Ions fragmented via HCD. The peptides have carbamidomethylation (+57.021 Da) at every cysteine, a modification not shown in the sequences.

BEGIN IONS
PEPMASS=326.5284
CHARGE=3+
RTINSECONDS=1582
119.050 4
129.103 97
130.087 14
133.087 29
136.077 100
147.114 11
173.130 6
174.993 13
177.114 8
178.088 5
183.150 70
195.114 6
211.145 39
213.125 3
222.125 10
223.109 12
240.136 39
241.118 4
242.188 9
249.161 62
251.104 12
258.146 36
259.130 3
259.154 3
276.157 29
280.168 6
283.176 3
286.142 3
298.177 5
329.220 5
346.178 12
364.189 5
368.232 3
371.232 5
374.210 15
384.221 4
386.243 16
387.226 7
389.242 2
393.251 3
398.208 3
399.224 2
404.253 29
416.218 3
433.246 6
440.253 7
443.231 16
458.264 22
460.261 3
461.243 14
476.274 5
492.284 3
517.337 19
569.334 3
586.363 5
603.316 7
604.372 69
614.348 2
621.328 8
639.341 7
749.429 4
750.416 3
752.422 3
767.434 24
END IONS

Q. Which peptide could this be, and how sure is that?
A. PLYSIKEK
Match probability: 99%

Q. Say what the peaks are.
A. 147.114 [y1 +K]; 276.157 [y2 +E]; 404.253 [y3 +K]; 517.337 [y4 +I]; 604.372 [y5 +S]; 767.434 [y6 +Y]; 384.221 [y6^2]; 211.145 [b2 +PL]; 374.210 [b3 +Y]; 461.243 [b4 +S]; 129.103 [y1-H2O]; 130.087 [y1-NH3]; 258.146 [y2-H2O]; 259.130 [y2-NH3]; 386.243 [y3-H2O]; 387.226 [y3-NH3]; 586.363 [y5-H2O]; 749.429 [y6-H2O]; 443.231 [b4-H2O]; 183.150 [a2]; 433.246 [a4]; 223.109 [YS-CO internal]; 242.188 [IK internal]; 251.104 [YS internal]; 329.220 [SIK internal]; 346.178 [LYS-H2O internal]; 364.189 [LYS internal]; 371.232 [IKE internal]; 458.264 [SIKE internal]; 492.284 [YSIK internal]; 136.077 [immonium Y]

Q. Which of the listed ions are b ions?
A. b2, b3 and b4.